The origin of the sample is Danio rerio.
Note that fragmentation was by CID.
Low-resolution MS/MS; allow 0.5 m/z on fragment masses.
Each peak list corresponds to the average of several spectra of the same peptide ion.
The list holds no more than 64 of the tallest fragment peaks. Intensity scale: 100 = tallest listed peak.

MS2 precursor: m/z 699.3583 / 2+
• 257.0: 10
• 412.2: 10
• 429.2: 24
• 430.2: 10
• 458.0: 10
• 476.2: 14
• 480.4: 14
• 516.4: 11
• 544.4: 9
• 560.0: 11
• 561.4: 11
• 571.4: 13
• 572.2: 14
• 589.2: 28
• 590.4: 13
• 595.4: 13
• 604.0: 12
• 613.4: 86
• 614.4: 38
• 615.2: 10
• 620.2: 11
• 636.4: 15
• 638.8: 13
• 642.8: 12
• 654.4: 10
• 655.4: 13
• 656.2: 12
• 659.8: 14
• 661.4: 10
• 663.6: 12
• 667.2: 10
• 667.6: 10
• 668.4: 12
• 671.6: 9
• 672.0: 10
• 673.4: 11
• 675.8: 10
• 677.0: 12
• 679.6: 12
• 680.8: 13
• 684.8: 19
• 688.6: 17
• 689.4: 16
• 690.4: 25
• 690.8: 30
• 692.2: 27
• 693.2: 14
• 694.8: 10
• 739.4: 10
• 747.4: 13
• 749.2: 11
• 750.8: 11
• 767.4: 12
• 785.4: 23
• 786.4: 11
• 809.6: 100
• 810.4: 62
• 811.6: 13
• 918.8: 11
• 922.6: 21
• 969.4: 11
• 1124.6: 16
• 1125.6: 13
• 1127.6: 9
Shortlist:
#1 LC[+57.0215]SDLPVPSPGQK, probability 99%
Mods: carbamidomethylation on C2 | Chemical formula: C60H100N16O20S | Intensity explained: 50% | Cleavages seen: 7 of 12 | Order not fixed by the main ion series: S3-D4, P6-V7, P10-K13
Ions assigned:
• 257.0: 10 (none)
• 412.2: 10 (y4-NH3)
• 429.2: 24 (y4)
• 430.2: 10 (none)
• 458.0: 10 (none)
• 476.2: 14 (b4)
• 480.4: 14 (none)
• 516.4: 11 (y5)
• 544.4: 9 (none)
• 560.0: 11 (none)
• 561.4: 11 (none)
• 571.4: 13 (b5-H2O)
• 572.2: 14 (none)
• 589.2: 28 (b5)
• 590.4: 13 (none)
• 595.4: 13 (none)
• 604.0: 12 (none)
• 613.4: 86 (y6)
• 614.4: 38 (y6 M+1)
• 615.2: 10 (none)
• 620.2: 11 (none)
• 636.4: 15 (none)
• 638.8: 13 (none)
• 642.8: 12 (y12^2+)
• 654.4: 10 (none)
• 655.4: 13 (none)
• 656.2: 12 (none)
• 659.8: 14 (none)
• 661.4: 10 (none)
• 663.6: 12 (none)
• 667.2: 10 (none)
• 667.6: 10 (none)
• 668.4: 12 (b6-H2O)
• 671.6: 9 (none)
• 672.0: 10 (none)
• 673.4: 11 (none)
• 675.8: 10 (none)
• 677.0: 12 (none)
• 679.6: 12 (none)
• 680.8: 13 (none)
• 684.8: 19 (none)
• 688.6: 17 (none)
• 689.4: 16 (none)
• 690.4: 25 (none)
• 690.8: 30 (precursor-H2O^2+)
• 692.2: 27 (none)
• 693.2: 14 (none)
• 694.8: 10 (none)
• 739.4: 10 (none)
• 747.4: 13 (none)
• 749.2: 11 (none)
• 750.8: 11 (none)
• 767.4: 12 (b7-H2O)
• 785.4: 23 (b7)
• 786.4: 11 (b7 M+1)
• 809.6: 100 (y8)
• 810.4: 62 (y8 M+1)
• 811.6: 13 (none)
• 918.8: 11 (none)
• 922.6: 21 (y9)
• 969.4: 11 (b9)
• 1124.6: 16 (y11)
• 1125.6: 13 (y11 M+1)
• 1127.6: 9 (none)